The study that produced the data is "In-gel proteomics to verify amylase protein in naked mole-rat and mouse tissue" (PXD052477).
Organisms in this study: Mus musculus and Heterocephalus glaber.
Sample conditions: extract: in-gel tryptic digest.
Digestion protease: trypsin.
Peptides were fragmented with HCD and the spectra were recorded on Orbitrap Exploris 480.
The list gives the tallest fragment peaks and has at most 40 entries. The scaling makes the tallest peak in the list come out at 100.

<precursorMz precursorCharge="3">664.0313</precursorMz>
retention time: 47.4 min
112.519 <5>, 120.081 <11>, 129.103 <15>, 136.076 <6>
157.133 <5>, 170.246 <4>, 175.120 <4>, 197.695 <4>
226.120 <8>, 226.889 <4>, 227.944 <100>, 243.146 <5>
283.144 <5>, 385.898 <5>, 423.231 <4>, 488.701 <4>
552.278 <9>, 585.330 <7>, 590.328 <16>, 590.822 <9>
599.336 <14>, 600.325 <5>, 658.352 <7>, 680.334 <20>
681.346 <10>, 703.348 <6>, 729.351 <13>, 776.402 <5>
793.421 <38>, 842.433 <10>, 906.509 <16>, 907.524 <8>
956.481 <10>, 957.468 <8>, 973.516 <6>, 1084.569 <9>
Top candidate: SGARVEELNKLIQEFTR, 99%
PTMs: none
Formula: C86H144N26O28
Calculated mass: 1989.0643 Da
Precursor error: +3.9 ppm
Share of listed intensity explained: 48%
Backbone bonds with an ion: 9 of 16
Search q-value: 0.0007
Observed mass: 1989.072 Da
Order taken from the database: S1-E7, F15-T16
Annotated peaks:
112.519 <5> n/a, 120.081 <11> F immonium, 129.103 <15> n/a, 136.076 <6> n/a
157.133 <5> n/a, 170.246 <4> n/a, 175.120 <4> y1, 197.695 <4> n/a
226.120 <8> n/a, 226.889 <4> n/a, 227.944 <100> n/a, 243.146 <5> int. NK
283.144 <5> n/a, 385.898 <5> n/a, 423.231 <4> y3, 488.701 <4> n/a
552.278 <9> y4, 585.330 <7> n/a, 590.328 <16> b11-H2O++, 590.822 <9> b11-NH3++
599.336 <14> b11++, 600.325 <5> n/a, 658.352 <7> prec-NH3+++, 680.334 <20> y5
681.346 <10> n/a, 703.348 <6> n/a, 729.351 <13> b7, 776.402 <5> y6-NH3
793.421 <38> y6, 842.433 <10> b8, 906.509 <16> y7, 907.524 <8> n/a
956.481 <10> b9, 957.468 <8> n/a, 973.516 <6> n/a, 1084.569 <9> b10